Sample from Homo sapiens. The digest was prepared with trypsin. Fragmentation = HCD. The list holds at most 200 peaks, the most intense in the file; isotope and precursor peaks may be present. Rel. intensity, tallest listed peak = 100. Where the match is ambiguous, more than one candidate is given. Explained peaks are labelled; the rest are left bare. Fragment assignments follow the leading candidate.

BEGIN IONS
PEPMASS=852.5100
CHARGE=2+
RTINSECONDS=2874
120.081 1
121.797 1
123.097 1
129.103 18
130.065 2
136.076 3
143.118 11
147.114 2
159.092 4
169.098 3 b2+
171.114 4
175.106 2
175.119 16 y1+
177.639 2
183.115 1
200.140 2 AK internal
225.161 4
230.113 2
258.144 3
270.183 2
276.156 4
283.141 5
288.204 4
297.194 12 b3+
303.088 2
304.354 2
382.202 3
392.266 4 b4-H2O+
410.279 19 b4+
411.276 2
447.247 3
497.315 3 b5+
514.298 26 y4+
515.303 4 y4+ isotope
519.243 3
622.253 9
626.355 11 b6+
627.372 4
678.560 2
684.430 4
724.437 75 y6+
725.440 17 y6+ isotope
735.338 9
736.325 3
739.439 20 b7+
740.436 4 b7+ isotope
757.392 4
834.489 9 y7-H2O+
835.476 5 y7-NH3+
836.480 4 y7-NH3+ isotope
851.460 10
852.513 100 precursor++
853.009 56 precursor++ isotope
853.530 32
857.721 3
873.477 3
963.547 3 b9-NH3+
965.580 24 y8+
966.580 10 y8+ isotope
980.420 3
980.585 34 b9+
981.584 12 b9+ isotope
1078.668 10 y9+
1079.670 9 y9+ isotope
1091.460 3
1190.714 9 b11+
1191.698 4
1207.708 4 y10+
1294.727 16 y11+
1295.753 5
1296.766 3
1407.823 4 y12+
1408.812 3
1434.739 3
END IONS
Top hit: PAKLSELIQPLPLER, high
Mass error: +4.3 ppm
Bond coverage: 9 of 14
Source protein: Kallikrein-6 (KLK6, Q92876)
Protein positions: 115-129
Species: Homo sapiens
Neutral mass: 1703.005 Da
Order taken from the database: P1-A2, I8-Q9, P10-L11, P12-E14